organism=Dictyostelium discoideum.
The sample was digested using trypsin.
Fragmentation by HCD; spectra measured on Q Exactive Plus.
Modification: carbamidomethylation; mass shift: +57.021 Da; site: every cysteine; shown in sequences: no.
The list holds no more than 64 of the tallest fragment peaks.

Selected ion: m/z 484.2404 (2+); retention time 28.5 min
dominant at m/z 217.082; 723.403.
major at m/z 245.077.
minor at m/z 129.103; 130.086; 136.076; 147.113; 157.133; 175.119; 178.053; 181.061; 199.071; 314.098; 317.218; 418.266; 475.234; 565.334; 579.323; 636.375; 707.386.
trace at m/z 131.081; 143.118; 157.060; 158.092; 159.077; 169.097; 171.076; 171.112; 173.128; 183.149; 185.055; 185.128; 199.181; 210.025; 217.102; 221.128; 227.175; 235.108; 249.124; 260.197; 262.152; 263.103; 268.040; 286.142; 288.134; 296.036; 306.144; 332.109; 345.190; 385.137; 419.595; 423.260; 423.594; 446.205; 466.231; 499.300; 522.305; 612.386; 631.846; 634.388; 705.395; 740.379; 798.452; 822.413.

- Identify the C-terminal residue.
  Lysine, i.e. K.

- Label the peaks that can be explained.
  y1 +K = 147.113, y2 +L = 260.197, y3 +G = 317.218, y4 +T = 418.266, y5 +F = 565.334, y6 +A = 636.375, y7 +S = 723.403, b2 +DE = 245.077, b3 +S = 332.109, y1-H2O = 129.103, y1-NH3 = 130.086, y7-H2O = 705.395, b3-H2O = 314.098, b4-H2O = 385.137, a2 = 217.082, precursor-H2O++ = 475.234, int. SA-CO = 131.081, int. GL-CO = 143.118, int. SA = 159.077, int. GL = 171.112, int. FT-CO = 221.128, int. FT = 249.124, int. SAF-H2O = 288.134, int. SAF = 306.144

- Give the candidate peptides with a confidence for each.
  {"DESAFTGLK": "99%"}

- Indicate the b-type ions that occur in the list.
  b2 and b3.